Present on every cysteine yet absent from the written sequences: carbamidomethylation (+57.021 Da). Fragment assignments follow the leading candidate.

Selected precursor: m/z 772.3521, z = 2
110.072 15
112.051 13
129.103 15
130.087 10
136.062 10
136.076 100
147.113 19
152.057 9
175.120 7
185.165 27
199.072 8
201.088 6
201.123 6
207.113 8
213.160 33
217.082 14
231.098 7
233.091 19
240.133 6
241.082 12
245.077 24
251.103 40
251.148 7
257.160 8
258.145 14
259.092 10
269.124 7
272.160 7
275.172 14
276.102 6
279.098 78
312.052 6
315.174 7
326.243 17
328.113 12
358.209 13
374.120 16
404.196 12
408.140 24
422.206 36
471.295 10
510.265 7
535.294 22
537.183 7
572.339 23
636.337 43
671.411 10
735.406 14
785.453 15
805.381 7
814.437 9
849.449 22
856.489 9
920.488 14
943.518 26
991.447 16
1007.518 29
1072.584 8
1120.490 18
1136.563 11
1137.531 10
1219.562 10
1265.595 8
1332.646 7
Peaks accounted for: {"147.113": "y(1)+", "275.172": "y(2)+", "422.206": "y(3)+", "535.294": "y(4)+", "636.337": "y(5)+", "735.406": "y(6)+", "849.449": "y(7)+", "920.488": "y(8)+", "1007.518": "y(9)+", "1136.563": "y(10)+", "1265.595": "y(11)+", "279.098": "b(2)+", "408.140": "b(3)+", "537.183": "b(4)+", "129.103": "y(1)-H2O+", "130.087": "y(1)-NH3+", "257.160": "y(2)-H2O+", "258.145": "y(2)-NH3+", "358.209": "y(3)-CH4SO+", "404.196": "y(3)-H2O+", "471.295": "y(4)-CH4SO+", "572.339": "y(5)-CH4SO+", "671.411": "y(6)-CH4SO+", "785.453": "y(7)-CH4SO+", "856.489": "y(8)-CH4SO+", "943.518": "y(9)-CH4SO+", "251.103": "a(2)+", "199.072": "int ES-H2O", "201.123": "int VT", "217.082": "int ES", "231.098": "int EE-CO", "241.082": "int EE-H2O", "245.077": "int DE", "259.092": "int EE", "276.102": "int M(ox)Q", "374.120": "int DEE", "136.076": "imm. Y"}
Assignment: YDEESANVTLM(ox)QK
Match confidence: very strong, 99%
PTMs: oxidation on M11; Calculated monoisotopic mass: 1542.6872 Da; Precursor mass error: +1.6 ppm; Backbone bonds with an ion: 11 of 12; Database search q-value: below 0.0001; Organism: Caenorhabditis elegans
Likely also present: VILVEGEGNTGGNSAK (2+), giving b(2)+ 213.160, b(3)+ 326.243, y(9)+ 805.381, y(11)+ 991.447, y(12)+ 1120.490, y(13)+ 1219.562, y(14)+ 1332.646

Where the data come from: Species listed for the study: Caenorhabditis elegans and Homo sapiens. Digestion: trypsin. Instrument = Q Exactive HF; fragmentation = HCD.